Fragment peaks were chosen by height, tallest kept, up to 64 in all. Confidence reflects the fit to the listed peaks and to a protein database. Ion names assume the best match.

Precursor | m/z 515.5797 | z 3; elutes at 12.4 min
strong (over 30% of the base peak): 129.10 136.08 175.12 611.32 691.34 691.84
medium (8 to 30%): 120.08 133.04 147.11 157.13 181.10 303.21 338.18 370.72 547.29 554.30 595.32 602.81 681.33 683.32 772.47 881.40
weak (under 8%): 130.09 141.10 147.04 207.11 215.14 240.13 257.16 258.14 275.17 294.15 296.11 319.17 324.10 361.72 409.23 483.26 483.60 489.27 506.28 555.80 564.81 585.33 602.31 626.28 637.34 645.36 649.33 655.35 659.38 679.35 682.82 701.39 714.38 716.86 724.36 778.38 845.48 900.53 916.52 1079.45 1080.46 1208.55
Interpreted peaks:
175.12: y1
303.21: y2
595.32: y4
724.36: y5
547.29: y8++
611.32: y9++
691.34: y10++
324.10: b2
602.31: y9-H2O++
602.81: y9-NH3++
682.82: y10-NH3++
296.11: a2
133.04: imm C(cam)
136.08: imm Y
691.84: y10++ iso1
Candidate sequences:
#1 YC(cam)QNRVEYEKR	0.99
Modifications: carbamidomethylation on C2 | Chemical formula: C65H101N21O21S | Error: -1.9 ppm | From protein: SUMO-conjugating enzyme UBC9 (UBE2I, P63279) | Location: 137-147 | Taxon: Homo sapiens | Residues whose order the peaks leave open: N4-V6, Y8-E9

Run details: Derived from Homo sapiens. Sample conditions: clinical group: histologically normal; time: adult; material: natural killer cells; extract: basic reversed-phase peptide fractionation; method: basic reversed-phase fractionation, LTQ Orbitrap Elite; fraction: 01. The method of fragmentation was HCD.